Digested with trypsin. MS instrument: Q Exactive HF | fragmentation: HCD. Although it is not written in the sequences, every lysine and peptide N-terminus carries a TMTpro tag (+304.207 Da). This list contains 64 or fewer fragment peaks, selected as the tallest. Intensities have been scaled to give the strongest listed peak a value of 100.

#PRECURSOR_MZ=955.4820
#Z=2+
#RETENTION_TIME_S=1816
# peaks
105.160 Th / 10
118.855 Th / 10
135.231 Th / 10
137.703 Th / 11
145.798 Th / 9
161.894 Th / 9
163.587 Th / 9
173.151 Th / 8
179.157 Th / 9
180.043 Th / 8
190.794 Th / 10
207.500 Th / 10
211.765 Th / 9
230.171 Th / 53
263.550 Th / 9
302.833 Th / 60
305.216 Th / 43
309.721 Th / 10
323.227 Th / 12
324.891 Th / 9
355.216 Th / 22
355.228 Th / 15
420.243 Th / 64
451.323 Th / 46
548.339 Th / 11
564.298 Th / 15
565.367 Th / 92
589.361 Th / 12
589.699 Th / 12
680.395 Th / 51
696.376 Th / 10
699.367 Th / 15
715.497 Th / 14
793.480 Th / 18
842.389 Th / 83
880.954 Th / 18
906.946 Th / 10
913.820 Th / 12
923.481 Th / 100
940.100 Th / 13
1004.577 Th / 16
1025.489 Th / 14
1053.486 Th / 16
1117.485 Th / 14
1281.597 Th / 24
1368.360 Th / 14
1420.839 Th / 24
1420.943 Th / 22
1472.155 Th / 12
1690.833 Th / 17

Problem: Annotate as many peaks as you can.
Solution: 305.22 -> cleaved tag | 420.24 -> b1+ | 451.32 -> y1+ | 548.34 -> y2-NH3+ | 564.30 -> b3+ | 565.37 -> y2+ | 680.40 -> y3+ | 793.48 -> y4+ | 842.39 -> b5+ | 923.48 -> precursor-CH4SO++ | 1004.58 -> y6-CH4SO+ | 1053.49 -> b7-CH4SO+ | 1117.49 -> b7+ | 1281.60 -> b9-CH4SO+

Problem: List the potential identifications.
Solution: DGSYDM[Oxidation]QIDNK
How sure: very strong

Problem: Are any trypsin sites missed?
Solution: None present.

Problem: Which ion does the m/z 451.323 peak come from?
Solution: The signal at m/z 451.323 corresponds to y1+, namely the last residue (K), charge 1+.